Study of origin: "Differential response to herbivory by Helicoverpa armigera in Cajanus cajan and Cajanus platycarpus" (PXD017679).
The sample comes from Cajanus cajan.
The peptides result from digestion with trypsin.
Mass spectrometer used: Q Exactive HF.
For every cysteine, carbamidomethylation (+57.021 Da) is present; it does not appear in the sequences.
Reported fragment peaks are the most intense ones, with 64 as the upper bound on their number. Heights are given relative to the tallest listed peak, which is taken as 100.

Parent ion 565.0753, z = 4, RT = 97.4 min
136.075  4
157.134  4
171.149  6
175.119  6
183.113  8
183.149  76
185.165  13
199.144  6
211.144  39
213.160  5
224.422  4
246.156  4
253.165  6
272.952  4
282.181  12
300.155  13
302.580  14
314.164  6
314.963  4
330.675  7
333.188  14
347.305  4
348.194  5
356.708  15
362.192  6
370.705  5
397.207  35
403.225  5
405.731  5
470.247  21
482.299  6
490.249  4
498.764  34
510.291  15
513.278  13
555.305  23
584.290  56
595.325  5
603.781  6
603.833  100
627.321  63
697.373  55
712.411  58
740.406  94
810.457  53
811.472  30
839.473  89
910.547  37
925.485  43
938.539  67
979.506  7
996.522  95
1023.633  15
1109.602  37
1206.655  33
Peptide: LRNENLVVIPLADLINHSAR
Confidence in the match: high, 99%
Not ruled out: none in contention
Modifications: none; Precursor mass error: +0.8 ppm; Share of listed intensity explained: 92%; Protein: [fructose-bisphosphate aldolase]-lysine N-methyltransferase (KK1_041335, A0A151R4K2)
Identified fragments:
ion	m/z
internal VV-CO	171.15
y1	175.12
internal IP-CO	183.15
internal LV-CO	185.17
internal VV	199.14
internal IP	211.14
internal LV	213.16
y2	246.16
b2-NH3	253.17
internal PLA	282.18
internal LAD	300.16
b5 2+	314.16
y3	333.19
b6-NH3 2+	362.19
b6 2+	370.71
internal PLAD	397.21
y7 2+	405.73
y4	470.25
y9-NH3 2+	490.25
y9 2+	498.76
internal PLADL	510.29
b4	513.28
y10 2+	555.31
y5	584.29
y11-NH3 2+	595.33
y11 2+	603.83
b5	627.32
y6	697.37
a6	712.41
b6	740.41
y7	810.46
a7	811.47
b7	839.47
a8	910.55
y8	925.49
b8	938.54
y9	996.52
y10	1109.60
y11	1206.66